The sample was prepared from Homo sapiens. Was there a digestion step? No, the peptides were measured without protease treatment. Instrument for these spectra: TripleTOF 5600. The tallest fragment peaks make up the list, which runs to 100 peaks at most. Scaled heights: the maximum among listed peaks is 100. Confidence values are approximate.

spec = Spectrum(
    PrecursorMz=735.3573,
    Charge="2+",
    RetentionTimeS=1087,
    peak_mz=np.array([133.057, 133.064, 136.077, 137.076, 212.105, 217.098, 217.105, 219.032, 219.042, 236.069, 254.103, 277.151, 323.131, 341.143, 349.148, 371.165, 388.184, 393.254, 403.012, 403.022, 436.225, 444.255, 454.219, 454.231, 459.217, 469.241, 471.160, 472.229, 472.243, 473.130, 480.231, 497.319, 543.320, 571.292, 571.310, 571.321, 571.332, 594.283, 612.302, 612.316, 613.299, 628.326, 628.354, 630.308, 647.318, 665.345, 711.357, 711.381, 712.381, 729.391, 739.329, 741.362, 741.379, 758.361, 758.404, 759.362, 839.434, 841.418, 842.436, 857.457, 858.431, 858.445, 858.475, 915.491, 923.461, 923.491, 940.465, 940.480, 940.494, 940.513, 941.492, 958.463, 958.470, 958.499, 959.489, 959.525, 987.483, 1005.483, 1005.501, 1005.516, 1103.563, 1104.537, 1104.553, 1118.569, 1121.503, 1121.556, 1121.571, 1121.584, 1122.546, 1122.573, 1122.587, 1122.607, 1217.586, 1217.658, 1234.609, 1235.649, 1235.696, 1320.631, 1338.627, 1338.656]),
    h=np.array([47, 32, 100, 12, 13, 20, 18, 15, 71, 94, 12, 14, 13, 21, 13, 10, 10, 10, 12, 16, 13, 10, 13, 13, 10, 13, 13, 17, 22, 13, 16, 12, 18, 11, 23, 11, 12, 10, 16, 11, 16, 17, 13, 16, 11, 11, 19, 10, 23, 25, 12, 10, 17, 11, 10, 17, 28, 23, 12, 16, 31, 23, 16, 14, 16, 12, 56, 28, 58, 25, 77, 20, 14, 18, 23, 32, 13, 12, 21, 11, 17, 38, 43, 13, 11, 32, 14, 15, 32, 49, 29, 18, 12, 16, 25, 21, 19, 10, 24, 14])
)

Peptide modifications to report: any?
Nope.

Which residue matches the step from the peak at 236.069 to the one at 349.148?
Peak-to-peak difference 113.079; matches leucine or isoleucine (L/I), residue mass 113.084.

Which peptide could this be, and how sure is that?
1) VPSSSLGTQTYICN | confident, 99%

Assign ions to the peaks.
133.064 [y1] | 236.069 [y2] | 349.148 [y3] | 571.310 [b6] | 628.326 [b7] | 729.391 [b8] | 857.457 [b9] | 958.470 [b10] | 1121.556 [b11] | 1234.609 [b12] | 219.042 [y2-NH3] | 711.357 [b8-H2O] | 839.434 [b9-H2O] | 940.480 [b10-H2O] | 941.492 [b10-NH3] | 1103.563 [b11-H2O] | 1104.537 [b11-NH3] | 1217.586 [b12-NH3] | 1320.631 [b13-NH3] | 543.320 [a6] | 388.184 [GTQT internal] | 472.243 [PSSSL internal] | 136.077 [imm Y] | 858.475 [b9+i] | 1122.546 [b11+i]

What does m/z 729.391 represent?
That's b8 at m/z 729.391, in other words the first 8 residues (VPSSSLGT), charge 1+.

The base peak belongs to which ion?
m/z 136.077 is imm Y: the immonium ion of tyrosine.